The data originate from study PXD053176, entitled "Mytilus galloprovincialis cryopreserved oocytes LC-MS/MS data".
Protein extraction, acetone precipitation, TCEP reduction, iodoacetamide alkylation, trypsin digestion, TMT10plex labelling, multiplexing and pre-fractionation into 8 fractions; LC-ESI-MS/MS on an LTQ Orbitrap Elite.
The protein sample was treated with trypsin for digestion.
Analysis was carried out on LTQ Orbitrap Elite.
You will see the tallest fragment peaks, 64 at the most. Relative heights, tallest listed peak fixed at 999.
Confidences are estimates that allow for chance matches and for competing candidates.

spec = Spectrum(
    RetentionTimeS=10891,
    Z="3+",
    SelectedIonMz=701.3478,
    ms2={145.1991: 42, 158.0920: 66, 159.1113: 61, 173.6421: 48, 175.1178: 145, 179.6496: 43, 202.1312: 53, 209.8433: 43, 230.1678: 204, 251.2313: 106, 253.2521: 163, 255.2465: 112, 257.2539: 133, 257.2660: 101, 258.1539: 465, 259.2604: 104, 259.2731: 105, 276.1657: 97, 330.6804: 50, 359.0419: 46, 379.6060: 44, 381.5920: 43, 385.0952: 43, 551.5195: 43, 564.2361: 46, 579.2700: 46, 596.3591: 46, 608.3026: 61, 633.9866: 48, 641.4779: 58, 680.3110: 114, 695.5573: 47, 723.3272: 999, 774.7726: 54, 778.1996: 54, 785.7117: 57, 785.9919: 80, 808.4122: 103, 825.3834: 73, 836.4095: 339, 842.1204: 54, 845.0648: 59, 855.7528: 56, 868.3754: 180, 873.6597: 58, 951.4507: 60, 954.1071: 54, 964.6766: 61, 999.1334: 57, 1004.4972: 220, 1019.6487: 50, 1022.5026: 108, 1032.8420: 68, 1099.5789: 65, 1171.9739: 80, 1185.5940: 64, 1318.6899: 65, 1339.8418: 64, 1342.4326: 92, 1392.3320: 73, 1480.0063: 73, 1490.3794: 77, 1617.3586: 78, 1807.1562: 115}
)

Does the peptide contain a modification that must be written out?
Yes, as follows: a TMT 6/10/11-plex tag on the N-terminus and carbamidomethylation on C2.

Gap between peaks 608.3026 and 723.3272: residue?
The difference is 115.0246, which corresponds to aspartate (D), residue mass 115.0269.

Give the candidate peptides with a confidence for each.
(tmt)-FC(cam)ADIVSVLGMTTSDTR (confident, 99%)

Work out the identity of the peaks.
158.0920 y1-NH3; 175.1178 y1; 230.1678 tag ion; 258.1539 y2-H2O; 276.1657 y2; 579.2700 y5; 608.3026 b3; 680.3110 y6; 723.3272 b4; 808.4122 a5; 836.4095 b5; 868.3754 y8; 1004.4972 b7-H2O; 1022.5026 b7

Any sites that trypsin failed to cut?
The peptide contains none.

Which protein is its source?
26S proteasome non-ATPase regulatory subunit 2 (MGAL_10B074769, A0A8B6HPY9), residues 105 to 121.